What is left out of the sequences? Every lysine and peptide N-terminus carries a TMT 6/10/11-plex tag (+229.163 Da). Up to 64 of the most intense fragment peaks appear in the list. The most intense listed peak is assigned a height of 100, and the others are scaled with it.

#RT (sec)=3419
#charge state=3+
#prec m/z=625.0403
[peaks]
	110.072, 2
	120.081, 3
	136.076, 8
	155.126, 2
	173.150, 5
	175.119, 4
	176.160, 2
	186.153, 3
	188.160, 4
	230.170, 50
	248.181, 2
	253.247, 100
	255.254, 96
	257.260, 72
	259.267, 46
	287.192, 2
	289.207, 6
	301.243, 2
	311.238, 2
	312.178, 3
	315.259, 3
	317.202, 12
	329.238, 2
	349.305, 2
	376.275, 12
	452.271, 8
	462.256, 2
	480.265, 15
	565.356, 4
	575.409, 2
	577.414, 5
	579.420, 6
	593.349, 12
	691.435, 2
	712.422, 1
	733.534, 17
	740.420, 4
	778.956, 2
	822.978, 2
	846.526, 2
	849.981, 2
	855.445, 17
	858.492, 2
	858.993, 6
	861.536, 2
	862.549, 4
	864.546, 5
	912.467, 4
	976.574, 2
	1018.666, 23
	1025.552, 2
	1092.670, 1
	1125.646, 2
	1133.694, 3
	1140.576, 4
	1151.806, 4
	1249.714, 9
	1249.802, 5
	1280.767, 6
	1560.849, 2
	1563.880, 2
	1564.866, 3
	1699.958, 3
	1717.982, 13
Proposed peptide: SYLFDGLDKK
Assignment confidence: 99%
Elemental formula: C79[13C]12H144N15[15N]3O23
Precursor error: +1.4 ppm
Matched intensity: 33%
Cleavages seen: 9 of 9
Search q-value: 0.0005
Source protein: dihydropyrimidinase (KIW84_020585, A0A9D4Y6S0)
Location: 514-523
Organism: Pisum sativum
Precursor neutral mass: 1872.099 Da
Termini: one end was not made by the enzyme
Peaks accounted for: 230.170 cleaved tag | 1018.666 y5 | 733.534 y2 | 855.445 b5 | 480.265 b2 | 317.202 b1 | 376.275 y1 | 593.349 b3 | 452.271 a2 | 136.076 Y immonium | 1280.767 y7 | 289.207 a1 | 1140.576 b8 | 740.420 b4 | 565.356 a3 | 912.467 b6 | 120.081 F immonium | 1133.694 y6 | 462.256 b2-H2O | 778.956 y9 2+ | 1025.552 b7 | 712.422 a4

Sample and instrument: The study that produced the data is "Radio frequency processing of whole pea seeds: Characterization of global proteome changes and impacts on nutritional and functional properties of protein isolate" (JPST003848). Sample species: Lathyrus oleraceus subsp. oleraceus. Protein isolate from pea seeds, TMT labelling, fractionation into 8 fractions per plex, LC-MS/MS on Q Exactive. Recorded for this sample: material: seed protein isolate. Peptides were generated by digestion with trypsin. MS/MS acquired on Q Exactive.